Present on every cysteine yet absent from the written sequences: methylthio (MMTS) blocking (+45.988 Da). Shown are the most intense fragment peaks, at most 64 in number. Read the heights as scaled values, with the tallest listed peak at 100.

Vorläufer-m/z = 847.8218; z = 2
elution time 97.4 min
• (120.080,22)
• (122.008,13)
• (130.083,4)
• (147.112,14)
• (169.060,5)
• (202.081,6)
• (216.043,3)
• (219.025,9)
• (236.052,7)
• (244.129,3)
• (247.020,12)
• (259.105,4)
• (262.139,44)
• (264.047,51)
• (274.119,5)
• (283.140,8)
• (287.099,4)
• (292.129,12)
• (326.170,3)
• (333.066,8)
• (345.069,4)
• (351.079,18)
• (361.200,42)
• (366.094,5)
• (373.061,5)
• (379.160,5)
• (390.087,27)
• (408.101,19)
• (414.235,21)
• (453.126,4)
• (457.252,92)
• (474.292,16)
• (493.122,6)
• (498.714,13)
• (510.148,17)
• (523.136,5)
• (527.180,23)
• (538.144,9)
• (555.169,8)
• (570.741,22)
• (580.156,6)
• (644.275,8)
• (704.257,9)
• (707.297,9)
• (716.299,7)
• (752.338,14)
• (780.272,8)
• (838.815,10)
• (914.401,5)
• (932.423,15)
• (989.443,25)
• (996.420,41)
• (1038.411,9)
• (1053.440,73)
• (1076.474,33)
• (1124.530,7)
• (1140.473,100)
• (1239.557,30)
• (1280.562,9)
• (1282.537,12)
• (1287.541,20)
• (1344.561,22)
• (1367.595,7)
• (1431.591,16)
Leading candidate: CNSGFSGPM(ox)CEIVDK (75%); else CNSGFSGP(ox)MCEIVDK (20%)
Positional isomers that this scan does not fully resolve.
Protein match: EGF-like domain-containing protein (HPBE_LOCUS13055, A0A3P7Z4N2)
Residues: 114-128
Precursor neutral mass: 1693.629 Da
Assignments (first sequence): {"Imm-F": 120.080, "a1+": 122.008, "y1+": 147.112, "internal NS": 202.081, "a2+": 236.052, "y2-H2O+": 244.129, "b2-NH3+": 247.020, "internal NSG": 259.105, "y2+": 262.139, "b2+": 264.047, "internal SGF-H2O": 274.119, "internal SGF": 292.129, "b3-H2O+": 333.066, "b3+": 351.079, "internal SGFS": 379.160, "b4-H2O+": 390.087, "b4+": 408.101, "y4+": 474.292, "y8++": 498.714, "internal PM(ox)CE": 523.136, "b5-NH3+": 538.144, "b5+": 555.169, "y10++": 570.741, "y11++": 644.275, "y13-H2O++": 707.297, "y13++": 716.299, "y6+": 752.338, "precursor-H2O++": 838.815, "y8-CH4SO+": 932.423, "y9-CH4SO+": 989.443, "y8+": 996.420, "y9+": 1053.440, "y10-CH4SO+": 1076.474, "y10+": 1140.473, "y12-CH4SO+": 1280.562, "y11+": 1287.541, "y12+": 1344.561, "y13-CH4SO+": 1367.595, "y13+": 1431.591}

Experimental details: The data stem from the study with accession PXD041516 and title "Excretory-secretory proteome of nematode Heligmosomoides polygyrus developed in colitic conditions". The specimen is from Heligmosomoides polygyrus bakeri. The protein sample was treated with trypsin for digestion. The instrument used was LTQ Orbitrap Elite.